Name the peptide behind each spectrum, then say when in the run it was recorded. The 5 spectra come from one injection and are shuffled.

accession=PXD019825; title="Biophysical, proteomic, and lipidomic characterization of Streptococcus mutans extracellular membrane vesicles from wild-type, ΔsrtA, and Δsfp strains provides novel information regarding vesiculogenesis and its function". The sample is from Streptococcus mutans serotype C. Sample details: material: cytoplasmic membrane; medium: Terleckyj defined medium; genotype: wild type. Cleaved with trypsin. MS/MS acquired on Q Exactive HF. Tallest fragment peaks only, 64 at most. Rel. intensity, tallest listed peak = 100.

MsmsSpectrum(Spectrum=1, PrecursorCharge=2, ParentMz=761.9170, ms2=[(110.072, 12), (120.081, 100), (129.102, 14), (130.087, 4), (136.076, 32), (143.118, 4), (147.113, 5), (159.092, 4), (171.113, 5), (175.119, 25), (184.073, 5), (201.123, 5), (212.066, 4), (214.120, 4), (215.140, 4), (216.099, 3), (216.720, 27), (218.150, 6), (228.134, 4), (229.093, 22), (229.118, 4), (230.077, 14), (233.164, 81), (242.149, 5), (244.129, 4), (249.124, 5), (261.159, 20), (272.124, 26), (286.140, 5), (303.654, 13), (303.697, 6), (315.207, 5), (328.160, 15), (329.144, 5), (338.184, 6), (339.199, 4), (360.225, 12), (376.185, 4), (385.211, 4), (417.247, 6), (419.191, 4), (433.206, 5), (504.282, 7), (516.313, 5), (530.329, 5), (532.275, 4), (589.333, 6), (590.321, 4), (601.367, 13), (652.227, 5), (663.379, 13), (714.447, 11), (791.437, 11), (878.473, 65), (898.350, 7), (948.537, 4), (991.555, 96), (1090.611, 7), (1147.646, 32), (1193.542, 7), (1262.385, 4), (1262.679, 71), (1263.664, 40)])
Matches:
#1 FIN[Deamidated]GVLSQFVLER (confidence 0.99)
Identified fragments: 120.081 (imm F); 175.119 (y1); 201.123 (int(LS)); 216.099 (int(SQ)); 229.118 (int(IN[Deamidated])); 233.164 (a2); 261.159 (b2); 272.124 (int(N[Deamidated]GV)); 286.140 (int(IN[Deamidated]G)); 360.225 (int(FVL)); 376.185 (b3); 417.247 (y3); 433.206 (b4); 504.282 (a5); 516.313 (y4); 532.275 (b5); 663.379 (y5); 791.437 (y6); 878.473 (y7); 991.555 (y8); 1090.611 (y9); 1147.646 (y10); 1262.679 (y11)
Recorded at 111.1 min

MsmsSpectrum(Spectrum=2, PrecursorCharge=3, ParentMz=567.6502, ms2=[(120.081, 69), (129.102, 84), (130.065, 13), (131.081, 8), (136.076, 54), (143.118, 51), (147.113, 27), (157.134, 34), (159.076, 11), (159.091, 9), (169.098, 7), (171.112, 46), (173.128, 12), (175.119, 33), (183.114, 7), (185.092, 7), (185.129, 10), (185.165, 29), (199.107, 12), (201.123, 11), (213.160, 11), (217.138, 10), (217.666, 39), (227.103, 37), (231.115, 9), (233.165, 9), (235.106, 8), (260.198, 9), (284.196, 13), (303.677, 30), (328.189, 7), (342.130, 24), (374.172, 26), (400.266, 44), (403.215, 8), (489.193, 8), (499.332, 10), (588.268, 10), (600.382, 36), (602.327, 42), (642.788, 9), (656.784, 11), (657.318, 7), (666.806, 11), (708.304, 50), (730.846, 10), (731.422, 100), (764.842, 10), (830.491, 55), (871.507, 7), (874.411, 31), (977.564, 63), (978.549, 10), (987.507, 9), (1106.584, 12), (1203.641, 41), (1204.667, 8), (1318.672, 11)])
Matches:
#1 VAIVDPEFVMTVPKR (confidence 0.99)
Identified fragments: 120.081 (imm F); 143.118 (a2); 157.134 (int(AI-CO)); 171.112 (b2); 173.128 (int(TV-CO)); 175.119 (y1); 183.114 (int(TV-H2O)); 185.129 (int(AI)); 185.165 (int(IV-CO)); 199.107 (int(PE-CO)); 201.123 (int(TV)); 213.160 (int(IV)); 227.103 (int(PE)); 231.115 (int(VM)); 284.196 (b3); 328.189 (int(IVD)); 342.130 (int(DPE)); 374.172 (int(PEF)); 400.266 (y3); 499.332 (y4); 600.382 (y5); 602.327 (y10²⁺); 731.422 (y6); 830.491 (y7); 977.564 (y8); 1106.584 (y9); 1203.641 (y10); 1318.672 (y11)
Recorded at 76.9 min

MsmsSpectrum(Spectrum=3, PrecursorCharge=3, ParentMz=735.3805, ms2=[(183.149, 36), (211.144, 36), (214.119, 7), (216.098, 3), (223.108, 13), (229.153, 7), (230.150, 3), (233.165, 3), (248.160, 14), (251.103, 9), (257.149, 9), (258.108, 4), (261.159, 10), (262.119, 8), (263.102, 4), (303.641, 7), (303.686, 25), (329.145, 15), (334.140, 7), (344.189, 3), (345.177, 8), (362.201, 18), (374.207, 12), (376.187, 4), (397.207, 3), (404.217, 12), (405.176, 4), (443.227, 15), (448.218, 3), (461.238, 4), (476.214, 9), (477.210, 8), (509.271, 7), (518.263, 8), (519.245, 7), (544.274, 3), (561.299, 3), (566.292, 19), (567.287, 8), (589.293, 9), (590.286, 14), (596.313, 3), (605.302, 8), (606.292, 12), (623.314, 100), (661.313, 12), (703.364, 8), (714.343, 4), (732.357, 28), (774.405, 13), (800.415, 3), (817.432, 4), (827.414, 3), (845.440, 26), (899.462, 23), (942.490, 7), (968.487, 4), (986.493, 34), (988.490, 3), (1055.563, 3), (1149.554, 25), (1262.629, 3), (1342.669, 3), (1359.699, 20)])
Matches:
#1 AAADFLE[Methyl]IPLYSYLGGFNTK (confidence 0.90)
Identified fragments: 183.149 (int(IP-CO)); 211.144 (int(IP)); 214.119 (b3); 216.098 (int(NT)); 223.108 (int(YS-CO)); 229.153 (int(LE[Methyl]-CO)); 230.150 (y2-H2O); 233.165 (int(FL-CO)); 248.160 (y2); 251.103 (int(YS)); 257.149 (int(LE[Methyl])); 258.108 (int(AAD)); 261.159 (int(FL)); 262.119 (int(FN)); 263.102 (int(DF)); 329.145 (b4); 334.140 (int(ADF)); 344.189 (y3-H2O); 345.177 (y3-NH3); 362.201 (y3); 374.207 (int(PLY)); 376.187 (int(DFL)); 404.217 (int(FLE[Methyl])); 405.176 (int(AADF)); 448.218 (a5); 461.238 (int(PLYS)); 476.214 (b5); 509.271 (y4); 519.245 (int(DFLE[Methyl])); 561.299 (a6); 566.292 (y5); 589.293 (b6); 605.302 (y6-H2O); 606.292 (y6-NH3); 623.314 (y6); 714.343 (b7-H2O); 732.357 (b7); 845.440 (b8); 899.462 (y8); 942.490 (b9); 968.487 (y9-H2O); 986.493 (y9); 1055.563 (b10); 1149.554 (y10); 1262.629 (y11); 1342.669 (y12-NH3); 1359.699 (y12)
Recorded at 144.7 min

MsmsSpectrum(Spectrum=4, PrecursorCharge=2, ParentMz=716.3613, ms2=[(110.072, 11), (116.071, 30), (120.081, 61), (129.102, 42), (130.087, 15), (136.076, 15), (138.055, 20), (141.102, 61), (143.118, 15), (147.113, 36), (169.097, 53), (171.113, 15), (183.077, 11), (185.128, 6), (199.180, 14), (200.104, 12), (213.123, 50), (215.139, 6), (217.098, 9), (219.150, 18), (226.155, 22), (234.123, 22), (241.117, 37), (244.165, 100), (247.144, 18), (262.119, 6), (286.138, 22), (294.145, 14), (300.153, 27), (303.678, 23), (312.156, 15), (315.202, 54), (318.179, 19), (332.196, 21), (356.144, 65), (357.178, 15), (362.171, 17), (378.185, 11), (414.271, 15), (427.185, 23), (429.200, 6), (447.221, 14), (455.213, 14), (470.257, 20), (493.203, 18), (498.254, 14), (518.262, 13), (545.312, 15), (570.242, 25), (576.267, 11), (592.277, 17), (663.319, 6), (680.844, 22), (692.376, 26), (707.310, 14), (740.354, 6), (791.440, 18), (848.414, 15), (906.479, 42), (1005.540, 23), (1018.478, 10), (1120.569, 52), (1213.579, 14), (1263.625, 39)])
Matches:
#1 APE[Methyl]DVDVFMVAPK (confidence 0.90)
Identified fragments: 120.081 (imm F); 129.102 (y1-H2O); 130.087 (y1-NH3); 141.102 (a2); 143.118 (int(VA-CO)); 147.113 (y1); 169.097 (b2); 171.113 (int(VA)); 213.123 (int(PE[Methyl]-CO)); 219.150 (int(VF-CO)); 226.155 (y2-H2O); 241.117 (int(PE[Methyl])); 244.165 (y2); 247.144 (int(VF)); 294.145 (b3-H2O); 312.156 (b3); 315.202 (y3); 356.144 (int(PE[Methyl]D)); 362.171 (int(DVF)); 378.185 (int(VFM)); 414.271 (y4); 427.185 (b4); 429.200 (int(DVDV)); 455.213 (int(PE[Methyl]DV)); 545.312 (y5); 570.242 (int(PE[Methyl]DVD)); 680.844 (y12²⁺); 692.376 (y6); 740.354 (b7); 791.440 (y7); 906.479 (y8); 1005.540 (y9); 1120.569 (y10); 1263.625 (y11)
Recorded at 85.2 min

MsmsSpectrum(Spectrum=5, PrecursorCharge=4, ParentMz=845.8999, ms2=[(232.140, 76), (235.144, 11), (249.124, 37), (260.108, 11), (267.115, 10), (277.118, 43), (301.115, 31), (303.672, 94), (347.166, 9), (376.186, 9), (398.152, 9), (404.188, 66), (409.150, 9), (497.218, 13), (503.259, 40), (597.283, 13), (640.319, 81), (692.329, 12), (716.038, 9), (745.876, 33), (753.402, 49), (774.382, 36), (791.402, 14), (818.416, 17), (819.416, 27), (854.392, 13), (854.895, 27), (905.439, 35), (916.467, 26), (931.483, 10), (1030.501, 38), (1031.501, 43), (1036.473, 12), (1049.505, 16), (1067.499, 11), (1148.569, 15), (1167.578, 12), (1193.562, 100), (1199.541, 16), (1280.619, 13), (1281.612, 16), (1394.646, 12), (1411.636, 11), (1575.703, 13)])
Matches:
#1 EFVPIHENTVNMYVC[Carbamidomethyl]GPTVYNYIHVGN[Deamidated]GR (confidence 0.99)
Identified fragments: 232.140 (y2); 249.124 (a2); 260.108 (int(VC[Carbamidomethyl])); 277.118 (b2); 347.166 (y3); 376.186 (b3); 404.188 (y4); 409.150 (int(NMY)); 503.259 (y5); 597.283 (y10²⁺); 640.319 (y6); 692.329 (int(PIHENT)); 745.876 (y13²⁺); 753.402 (y7); 774.382 (y14²⁺); 854.392 (y15²⁺); 916.467 (y8); 1030.501 (y9); 1031.501 (y9 M+1); 1036.473 (b18-NH3²⁺); 1049.505 (b9-H2O); 1067.499 (b9); 1148.569 (b10-H2O); 1193.562 (y10); 1199.541 (y21-NH3²⁺); 1280.619 (b11); 1281.612 (b11 M+1); 1394.646 (b12-NH3)
Recorded at 97.4 min